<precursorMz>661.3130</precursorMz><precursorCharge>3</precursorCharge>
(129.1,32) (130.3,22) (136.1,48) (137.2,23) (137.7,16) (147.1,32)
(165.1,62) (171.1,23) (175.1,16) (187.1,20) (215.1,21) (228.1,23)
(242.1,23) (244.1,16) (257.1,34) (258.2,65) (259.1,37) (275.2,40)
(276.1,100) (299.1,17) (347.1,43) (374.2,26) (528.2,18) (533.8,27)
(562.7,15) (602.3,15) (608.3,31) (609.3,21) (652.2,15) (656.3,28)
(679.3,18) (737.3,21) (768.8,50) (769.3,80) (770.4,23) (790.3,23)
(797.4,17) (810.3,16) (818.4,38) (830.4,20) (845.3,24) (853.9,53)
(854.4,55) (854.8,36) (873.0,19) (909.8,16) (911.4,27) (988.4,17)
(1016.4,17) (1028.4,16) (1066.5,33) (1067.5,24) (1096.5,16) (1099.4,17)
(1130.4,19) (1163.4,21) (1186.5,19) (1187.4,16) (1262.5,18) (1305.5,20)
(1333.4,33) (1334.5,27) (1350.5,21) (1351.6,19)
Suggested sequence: FQAVGEGYNSGLESFVQK, carrying a sodium ion in place of a proton (+21.982 Da) at an undetermined site
Conf.: 90%
Lower-ranked matches: none
Source protein: Stress protein (Tery_5062, Q10UV8)
Location: 170-187
Measured neutral mass: 1980.917 Da
Peak annotations: {"129.1": "y1-H2O", "136.1": "Imm-Y", "147.1": "y1", "257.1": "y2-H2O", "258.2": "y2-NH3 or b2-H2O", "275.2": "y2", "276.1": "b2", "347.1": "b3", "374.2": "y3", "608.3": "y5", "769.3": "y14++", "818.4": "y15++", "853.9": "y16++", "911.4": "y8-H2O", "1016.4": "y9", "1130.4": "y10", "1350.5": "y12", "1351.6": "y12 M+1"}

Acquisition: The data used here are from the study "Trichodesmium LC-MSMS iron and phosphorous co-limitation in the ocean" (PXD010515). The sample material stems from Trichodesmium erythraeum IMS101. Recorded for this sample: strain: IMS101. Enzyme: trypsin. The instrument used was Orbitrap Fusion. Low-resolution MS/MS; allow 0.5 m/z on fragment masses.